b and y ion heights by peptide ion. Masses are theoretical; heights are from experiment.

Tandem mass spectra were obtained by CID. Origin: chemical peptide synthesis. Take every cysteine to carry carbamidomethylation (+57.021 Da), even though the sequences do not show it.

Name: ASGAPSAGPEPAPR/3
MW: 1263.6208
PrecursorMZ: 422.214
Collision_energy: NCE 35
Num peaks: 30
136.589 1 y2++
159.076 5 b2+
172.108 1 y3++
175.119 1 y1+
216.098 3 b3+
220.634 35 y4++
272.172 7 y2+
285.156 1 y5++
287.135 15 b4+
333.682 26 y6++
343.209 4 y3+
362.193 15 y7++
384.188 2 b5+
440.262 100 y4+
441.227 24 y9++
471.220 1 b6+
489.754 24 y10++
525.272 3 y11++
542.257 5 b7+
553.783 14 y12++
569.304 2 y5+
597.299 3 y13++
599.278 4 b8+
666.357 1 y6+
696.331 1 b9+
723.378 1 y7+
794.416 1 y8+
825.374 6 b10+
978.500 1 y10+
993.464 1 b12+

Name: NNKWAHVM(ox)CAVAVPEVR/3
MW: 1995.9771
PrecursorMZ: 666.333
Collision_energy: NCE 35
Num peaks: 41
229.093 6 b2+
250.645 2 y4++
272.137 2 b4++
274.187 39 y2+
300.179 2 y5++
357.188 3 b3+
376.185 3 b6++
403.230 1 y3+
420.751 1 y8++
499.237 8 b8++
500.283 100 y4+
543.267 7 b4+
574.284 18 y10++
579.253 9 b9++
599.351 40 y5+
614.305 9 b5+
614.771 42 b10++
623.818 10 y11++
670.388 17 y6+
692.347 26 y12++
699.824 32 b12++
727.866 17 y13++
749.358 53 b13++
751.363 25 b6+
769.457 57 y7+
820.905 48 y14++
840.494 15 y8+
850.432 15 b7+
862.406 27 b15++
884.953 48 y15++
911.940 2 b16++
941.974 1 y16++
997.467 5 b8+
1000.524 15 y9+
1147.560 5 y10+
1157.498 1 b9+
1228.535 1 b10+
1246.628 1 y11+
1327.603 1 b11+
1398.641 1 b12+
1497.709 1 b13+

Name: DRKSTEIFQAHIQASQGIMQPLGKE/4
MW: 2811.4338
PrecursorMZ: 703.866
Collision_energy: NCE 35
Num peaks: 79
239.789 2 b6+++
244.135 2 b4++
272.135 4 b2+
272.160 4 y5++
276.155 7 y2+
326.507 2 b8+++
333.177 12 y3+
336.190 2 y6++
359.180 2 b6++
369.193 2 b9+++
392.872 3 b10+++
400.230 2 b3+
401.710 4 y7++
438.558 2 b11+++
446.261 2 y4+
458.252 4 y8++
476.253 2 b12+++
486.763 4 y9++
487.262 4 b4+
489.256 3 b8++
518.939 6 b13+++
542.618 8 b14+++
543.314 69 y5+
546.287 3 y15+++
550.792 5 y10++
553.285 3 b9++
569.966 3 y16+++
571.629 12 b15+++
588.310 5 b5+
594.308 3 y11++
612.653 8 y17+++
614.315 28 b16+++
629.827 16 y12++
633.322 56 b17+++
657.333 23 b11++
661.675 23 y18+++
671.017 53 b18+++
671.372 53 y6+
693.856 6 y13++
713.875 1 b12++
714.697 14 b19+++
717.353 3 b6+
742.384 2 y20+++
750.398 3 y14++
757.383 78 b20+++
777.905 11 b13++
789.734 7 b21+++
802.413 52 y7+
813.423 22 b14++
818.927 13 y15++
827.429 42 b22+++
830.437 4 b7+
846.436 70 b23+++
847.776 20 y23+++
854.446 1 y16++
856.939 20 b15++
889.134 55 b24+++
899.810 6 y24+++
915.497 9 y8+
918.475 7 y17++
920.969 23 b16++
949.479 100 b17++
972.518 20 y9+
977.505 2 b8+
992.009 7 y18++
1006.021 79 b18++
1048.552 3 y19++
1071.542 19 b19++
1100.577 2 y10+
1105.564 1 b9+
1135.571 26 b20++
1163.597 1 y21++
1176.601 2 b10+
1184.097 1 b21++
1187.609 1 y11+
1240.639 3 b22++
1258.646 1 y12+
1269.150 1 b23++
1271.160 1 y23++

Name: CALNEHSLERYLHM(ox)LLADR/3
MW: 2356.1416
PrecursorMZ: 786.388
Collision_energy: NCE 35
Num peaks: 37
294.179 5 y5++
345.159 24 b3+
361.183 5 y3+
363.155 2 b6++
436.226 19 y7++
459.202 16 b4+
463.213 6 b8++
474.267 19 y4+
574.300 15 y9++
587.351 22 y5+
588.245 28 b5+
652.351 32 y10++
687.317 25 b11++
725.304 27 b6+
734.387 36 y6+
743.859 61 b12++
773.414 18 y12++
812.336 31 b7+
812.388 31 b13++
816.930 36 y13++
871.445 33 y7+
885.459 87 y14++
885.906 87 b14++
925.420 8 b8+
942.448 17 b15++
949.981 31 y15++
1007.002 85 y16++
1034.509 10 b17++
1054.462 24 b9+
1063.544 100 y17++
1092.022 92 b18++
1147.593 9 y9+
1210.563 9 b10+
1303.694 2 y10+
1373.627 5 b11+
1486.711 8 b12+
1623.770 1 b13+

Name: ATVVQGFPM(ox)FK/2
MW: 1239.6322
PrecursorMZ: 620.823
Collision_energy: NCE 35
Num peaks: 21
272.160 10 b3+
294.181 3 y2+
343.173 13 y5++
371.229 25 b4+
435.713 10 y7++
441.217 4 y3+
485.247 18 y8++
499.287 22 b5+
534.781 23 y9++
538.269 100 y4+
556.309 11 b6+
585.305 9 y10++
685.338 41 y5+
703.377 37 b7+
742.359 90 y6+
800.430 2 b8+
870.418 58 y7+
947.466 3 b9+
969.486 24 y8+
1068.555 4 y9+
1094.534 6 b10+

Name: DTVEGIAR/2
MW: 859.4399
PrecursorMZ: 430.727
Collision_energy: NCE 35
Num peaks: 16
175.119 4 y1+
217.082 27 b2+
246.156 25 y2+
273.156 1 y5++
316.150 15 b3+
322.690 23 y6++
359.240 10 y3+
373.214 2 y7++
416.262 76 y4+
445.193 26 b4+
502.214 4 b5+
545.304 100 y5+
615.298 11 b6+
644.373 67 y6+
686.336 4 b7+
745.420 1 y7+

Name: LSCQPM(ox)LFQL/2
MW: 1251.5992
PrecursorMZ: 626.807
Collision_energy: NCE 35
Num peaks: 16
201.123 1 b2+
260.160 18 y2+
361.154 3 b3+
407.229 37 y3+
489.213 86 b4+
520.313 12 y4+
586.265 6 b5+
667.348 2 y5+
733.301 15 b6+
764.401 100 y6+
846.385 54 b7+
892.460 3 y7+
993.453 34 b8+
1052.490 1 y8+
1121.512 7 b9+
1139.522 1 y9+

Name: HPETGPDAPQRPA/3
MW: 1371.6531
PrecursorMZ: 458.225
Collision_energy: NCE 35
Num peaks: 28
172.108 1 y3++
187.108 9 y2+
233.108 1 b4++
235.119 2 b2+
236.137 1 y4++
284.664 100 y5++
310.145 1 b6++
320.182 10 y6++
343.209 15 y3+
367.659 7 b7++
377.696 3 y7++
403.177 92 b8++
426.222 5 y8++
451.704 23 b9++
465.209 2 b4+
471.267 17 y4+
515.733 4 b10++
522.231 7 b5+
568.320 53 y5+
593.784 18 b11++
618.304 1 y12++
619.283 1 b6+
639.357 4 y6+
642.310 1 b12++
734.310 16 b7+
754.384 1 y7+
805.348 35 b8+
902.400 1 b9+

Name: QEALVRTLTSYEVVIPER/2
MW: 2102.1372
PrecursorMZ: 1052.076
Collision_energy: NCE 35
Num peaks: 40
329.146 2 b3+
401.214 14 y3+
442.230 1 b4+
506.793 1 b9++
514.298 7 y4+
541.298 2 b5+
550.309 2 b10++
596.814 1 y10++
613.367 6 y5+
653.356 1 y11++
696.362 7 b12++
697.399 4 b6+
712.435 30 y6+
781.930 4 y13++
795.430 1 b14++
798.447 3 b7+
831.465 4 y14++
841.478 5 y7+
851.972 2 b15++
888.007 4 y15++
911.531 4 b8+
923.525 100 y16++
988.047 15 y17++
1004.541 6 y8+
1012.579 9 b9+
1091.573 9 y9+
1099.611 3 b10+
1192.621 12 y10+
1262.674 4 b11+
1305.705 13 y11+
1391.717 25 b12+
1406.753 26 y12+
1490.785 5 b13+
1562.854 1 y13+
1589.853 12 b14+
1661.922 1 y14+
1702.937 29 b15+
1799.990 1 b16+
1846.043 1 y16+
1929.033 20 b17+